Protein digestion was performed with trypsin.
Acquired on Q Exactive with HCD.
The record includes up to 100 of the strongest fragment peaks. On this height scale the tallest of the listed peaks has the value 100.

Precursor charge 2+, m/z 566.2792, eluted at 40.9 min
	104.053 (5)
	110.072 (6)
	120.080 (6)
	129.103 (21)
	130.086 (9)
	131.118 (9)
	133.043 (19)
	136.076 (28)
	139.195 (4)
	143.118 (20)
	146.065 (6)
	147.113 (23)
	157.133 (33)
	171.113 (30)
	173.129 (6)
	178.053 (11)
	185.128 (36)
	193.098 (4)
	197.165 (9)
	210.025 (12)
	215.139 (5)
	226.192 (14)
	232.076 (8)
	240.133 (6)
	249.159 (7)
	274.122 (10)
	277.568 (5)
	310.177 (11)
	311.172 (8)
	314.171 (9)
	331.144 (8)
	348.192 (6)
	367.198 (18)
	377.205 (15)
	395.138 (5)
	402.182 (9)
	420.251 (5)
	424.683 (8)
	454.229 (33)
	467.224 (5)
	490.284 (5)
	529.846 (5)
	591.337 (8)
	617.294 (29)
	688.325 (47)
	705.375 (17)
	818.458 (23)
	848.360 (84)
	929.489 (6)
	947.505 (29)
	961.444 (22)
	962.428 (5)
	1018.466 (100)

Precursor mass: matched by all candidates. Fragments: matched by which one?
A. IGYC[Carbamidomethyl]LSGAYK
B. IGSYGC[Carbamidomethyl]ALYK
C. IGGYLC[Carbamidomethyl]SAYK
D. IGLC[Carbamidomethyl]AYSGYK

D: IGLC[Carbamidomethyl]AYSGYK. The matched b and y ions number 5 for A, 5 for B, 5 for C and 11 for D.

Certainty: very high
Fragment annotation: 147.113 -> y1; 310.177 -> y2; 367.198 -> y3; 454.229 -> y4; 617.294 -> y5; 688.325 -> y6; 848.360 -> y7; 424.683 -> y7 2+; 961.444 -> y8; 1018.466 -> y9; 171.113 -> b2; 129.103 -> y1-H2O; 130.086 -> y1-NH3; 143.118 -> a2; 232.076 -> int C[Carbamidomethyl]A; 274.122 -> int LC[Carbamidomethyl]; 331.144 -> int GLC[Carbamidomethyl]; 395.138 -> int C[Carbamidomethyl]AY; 402.182 -> int GLC[Carbamidomethyl]A; 133.043 -> imm C(cam); 136.076 -> imm Y